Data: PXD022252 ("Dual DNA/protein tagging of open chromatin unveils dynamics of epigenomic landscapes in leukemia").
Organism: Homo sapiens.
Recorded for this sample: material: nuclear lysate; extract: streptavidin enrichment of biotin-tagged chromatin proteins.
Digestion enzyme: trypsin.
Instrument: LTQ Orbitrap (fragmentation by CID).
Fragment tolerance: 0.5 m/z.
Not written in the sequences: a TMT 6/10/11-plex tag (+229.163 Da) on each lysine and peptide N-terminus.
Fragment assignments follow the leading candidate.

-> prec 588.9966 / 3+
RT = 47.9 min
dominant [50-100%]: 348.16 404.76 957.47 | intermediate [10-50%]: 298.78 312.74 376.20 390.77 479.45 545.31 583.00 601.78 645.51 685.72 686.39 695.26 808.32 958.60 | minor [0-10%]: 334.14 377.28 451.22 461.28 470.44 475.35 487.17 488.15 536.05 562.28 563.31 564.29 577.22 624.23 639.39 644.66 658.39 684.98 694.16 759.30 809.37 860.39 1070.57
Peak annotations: 348.16 (b5++), 404.76 (b6++), 957.47 (y9), 312.74 (b4++), 479.45 (y9++), 958.60 (y9 iso1), 601.78 (b10-H2O++), 808.32 (b6), 545.31 (y5), 583.00 (precursor-H2O+++), 695.26 (b5), 536.05 (y10++), 809.37 (b6 iso1), 658.39 (y6), 487.17 (b3), 562.28 (y11-H2O++), 759.30 (y7), 860.39 (y8), 624.23 (b4), 639.39 (b11++), 1070.57 (y10)
Likeliest peptide: N[+0.9840]AAHALPTTLGALER
Est. probability: 90%
Mods: deamidation on N1
Precursor mass error: -3.0 ppm
Protein: Procollagen galactosyltransferase 1 (COLGALT1, Q8NBJ5)
Protein's organism: Homo sapiens
Measured neutral mass: 1763.968 Da